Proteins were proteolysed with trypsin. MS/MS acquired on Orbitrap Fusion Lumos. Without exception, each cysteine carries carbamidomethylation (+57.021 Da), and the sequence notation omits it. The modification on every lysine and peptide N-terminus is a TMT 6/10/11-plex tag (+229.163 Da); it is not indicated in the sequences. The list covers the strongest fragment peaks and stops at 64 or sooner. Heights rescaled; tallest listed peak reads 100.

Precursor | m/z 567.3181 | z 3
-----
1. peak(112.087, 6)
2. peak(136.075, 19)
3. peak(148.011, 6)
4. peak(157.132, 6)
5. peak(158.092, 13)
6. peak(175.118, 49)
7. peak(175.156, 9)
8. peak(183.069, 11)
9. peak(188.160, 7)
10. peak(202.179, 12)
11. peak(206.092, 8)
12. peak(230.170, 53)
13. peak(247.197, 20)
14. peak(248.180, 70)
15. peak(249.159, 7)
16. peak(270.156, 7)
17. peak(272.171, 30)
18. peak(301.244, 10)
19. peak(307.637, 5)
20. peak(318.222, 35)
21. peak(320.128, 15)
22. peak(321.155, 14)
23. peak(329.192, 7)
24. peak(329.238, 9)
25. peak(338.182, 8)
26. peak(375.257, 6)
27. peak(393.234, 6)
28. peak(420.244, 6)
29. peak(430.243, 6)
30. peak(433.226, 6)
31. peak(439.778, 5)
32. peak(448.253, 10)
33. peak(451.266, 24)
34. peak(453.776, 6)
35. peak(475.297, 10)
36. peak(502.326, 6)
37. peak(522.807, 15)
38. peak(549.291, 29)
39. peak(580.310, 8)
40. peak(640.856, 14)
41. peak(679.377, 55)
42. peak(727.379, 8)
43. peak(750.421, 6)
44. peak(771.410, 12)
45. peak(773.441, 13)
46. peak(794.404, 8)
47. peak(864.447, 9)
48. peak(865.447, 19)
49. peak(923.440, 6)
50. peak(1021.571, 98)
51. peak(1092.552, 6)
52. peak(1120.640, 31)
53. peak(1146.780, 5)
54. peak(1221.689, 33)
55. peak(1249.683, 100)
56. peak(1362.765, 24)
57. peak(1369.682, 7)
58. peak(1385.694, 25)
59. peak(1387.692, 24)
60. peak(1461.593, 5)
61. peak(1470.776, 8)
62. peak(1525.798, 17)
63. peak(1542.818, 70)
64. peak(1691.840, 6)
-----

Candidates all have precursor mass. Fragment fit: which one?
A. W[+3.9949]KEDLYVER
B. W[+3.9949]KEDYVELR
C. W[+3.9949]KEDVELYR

W[+3.9949]KEDVELYR, option C. The counts of b and y ions that match are 8 for A, 8 for B and 14 for C.

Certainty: fairly high, 90%
Fragment annotation:
1249.683 b6
1021.571 b4
679.377 y5
230.170 intact tag
175.118 y1
1221.689 a6
1120.640 b5
1362.765 b7
451.266 y3
136.075 immonium Y
321.155 y2-NH3
640.856 y8^2
158.092 y1-NH3
338.182 y2
794.404 y6
580.310 y4
420.244 b1
923.440 y7
453.776 b3^2
112.087 immonium R-NH3